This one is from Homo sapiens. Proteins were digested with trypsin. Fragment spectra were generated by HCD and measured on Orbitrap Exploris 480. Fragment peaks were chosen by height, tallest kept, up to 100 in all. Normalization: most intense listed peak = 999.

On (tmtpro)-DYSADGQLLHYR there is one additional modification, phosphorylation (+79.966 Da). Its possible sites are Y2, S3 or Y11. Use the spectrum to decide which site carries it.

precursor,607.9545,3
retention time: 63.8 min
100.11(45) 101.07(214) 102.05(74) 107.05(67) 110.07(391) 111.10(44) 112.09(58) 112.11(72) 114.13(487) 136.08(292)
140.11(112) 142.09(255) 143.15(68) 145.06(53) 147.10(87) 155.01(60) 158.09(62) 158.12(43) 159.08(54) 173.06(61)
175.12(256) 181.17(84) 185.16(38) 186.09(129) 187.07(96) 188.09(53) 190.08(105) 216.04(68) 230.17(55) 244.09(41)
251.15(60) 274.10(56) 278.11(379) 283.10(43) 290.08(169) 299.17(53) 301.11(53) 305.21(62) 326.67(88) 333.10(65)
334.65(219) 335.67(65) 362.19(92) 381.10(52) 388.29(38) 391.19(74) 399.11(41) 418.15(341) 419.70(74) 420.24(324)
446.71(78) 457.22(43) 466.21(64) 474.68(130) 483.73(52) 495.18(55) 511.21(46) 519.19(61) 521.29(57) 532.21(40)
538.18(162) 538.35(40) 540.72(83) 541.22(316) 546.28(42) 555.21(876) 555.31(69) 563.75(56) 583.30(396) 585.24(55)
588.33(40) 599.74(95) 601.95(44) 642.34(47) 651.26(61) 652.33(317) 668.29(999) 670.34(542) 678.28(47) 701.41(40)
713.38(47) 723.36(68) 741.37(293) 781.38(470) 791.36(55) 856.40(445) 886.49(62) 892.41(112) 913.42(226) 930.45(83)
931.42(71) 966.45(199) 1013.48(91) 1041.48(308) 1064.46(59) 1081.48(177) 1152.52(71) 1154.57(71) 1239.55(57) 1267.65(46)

Y11 fits y3 at 555.21, y4 at 668.29 and b3 at 670.34; the alternative, S3, fails to. Placement on Y11 fits y3 at 555.21, y4 at 668.29 and b3 at 670.34; placement on Y2 does not. The position is Y11, as in (tmtpro)-DYSADGQLLHY(ph)R.

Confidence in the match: 99%
Ions assigned:
668.29 y4
555.21 y3
670.34 b3
781.38 y5
856.40 b5
583.30 b2
110.07 immonium H
278.11 y3²⁺
418.15 y2
420.24 b1
652.33 b3-H2O
1041.48 b7
741.37 b4
136.08 immonium Y
175.12 y1
913.42 b6
334.65 y4²⁺
101.07 immonium Q
966.45 y7
1081.48 y8
538.18 y3-NH3
186.09 int(GQ)
892.41 y6-NH3
187.07 int(AD)
1013.48 a7
446.71 y6-NH3²⁺
391.19 y5²⁺
1152.52 y9
1154.57 b8
555.31 a2
723.36 b4-H2O
216.04 immonium Y(ph)
305.21 cleaved tag
158.09 y1-NH3
173.06 int(DG)
651.26 y4-NH3
251.15 int(LH)
1064.46 y8-NH3
112.09 immonium R-NH3
1239.55 y10
274.10 int(SAD)
159.08 int(SA)
301.11 int(DGQ)
145.06 int(DG-CO)
299.17 int(GQL)
381.10 int(HY(ph))
483.73 y7²⁺
713.38 a4
642.34 a3
1267.65 b9
601.95 parent-H2O³⁺
244.09 int(ADG)